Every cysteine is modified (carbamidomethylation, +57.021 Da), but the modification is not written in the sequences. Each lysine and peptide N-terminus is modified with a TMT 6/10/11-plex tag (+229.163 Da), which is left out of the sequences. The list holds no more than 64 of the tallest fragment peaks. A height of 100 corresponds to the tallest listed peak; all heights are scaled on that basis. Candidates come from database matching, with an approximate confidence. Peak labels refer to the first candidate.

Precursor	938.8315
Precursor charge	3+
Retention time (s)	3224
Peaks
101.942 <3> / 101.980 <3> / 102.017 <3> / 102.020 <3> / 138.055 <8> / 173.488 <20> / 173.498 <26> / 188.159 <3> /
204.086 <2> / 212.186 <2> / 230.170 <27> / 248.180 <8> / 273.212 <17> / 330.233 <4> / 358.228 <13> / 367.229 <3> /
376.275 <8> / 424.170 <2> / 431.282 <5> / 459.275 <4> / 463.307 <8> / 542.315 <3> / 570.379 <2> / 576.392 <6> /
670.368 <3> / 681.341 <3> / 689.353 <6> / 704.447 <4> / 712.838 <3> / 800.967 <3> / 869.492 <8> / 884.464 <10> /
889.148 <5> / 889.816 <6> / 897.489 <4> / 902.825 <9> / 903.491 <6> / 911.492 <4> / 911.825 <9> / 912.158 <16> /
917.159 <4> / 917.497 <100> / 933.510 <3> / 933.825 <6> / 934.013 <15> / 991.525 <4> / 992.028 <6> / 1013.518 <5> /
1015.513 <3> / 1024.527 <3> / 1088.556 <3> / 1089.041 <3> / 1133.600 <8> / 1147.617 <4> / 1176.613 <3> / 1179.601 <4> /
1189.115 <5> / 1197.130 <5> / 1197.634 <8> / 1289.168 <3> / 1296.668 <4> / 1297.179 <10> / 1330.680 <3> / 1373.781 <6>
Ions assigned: 230.170 = whole tag, 330.233 = a1, 358.228 = b1, 376.275 = y1, 431.282 = a2, 459.275 = b2, 463.307 = y2, 542.315 = b3-64, 576.392 = y3, 670.368 = b4-64, 704.447 = y4, 712.838 = b10-17^2, 800.967 = y12^2, 869.492 = y13^2, 884.464 = b6-64, 917.497 = precursor-64^3, 934.013 = y14^2, 991.525 = y15^2, 992.028 = y15^2+i, 1373.781 = y10
Likeliest peptide: QTM[Oxidation]QVDEHARPQTTLEQLSK (prob. 0.99)
Monoisotopic mass: 2813.4747 Da; Intensity explained: 48%; Cleavages seen: 11 of 19; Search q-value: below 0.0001; Source protein: Acetyl-CoA acyltransferase 2 (ACAA2, A0A8D0NUH5); Residues: 215-234; Organism: Sus scrofa; Neutral mass: 2813.473 Da; Residues whose order the peaks leave open: M3-V5, A9-R10, P11-E16

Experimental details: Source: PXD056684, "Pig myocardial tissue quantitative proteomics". The sample comes from Sus scrofa domesticus. Enzyme: trypsin. Recorded with HCD fragmentation (instrument: Orbitrap Fusion).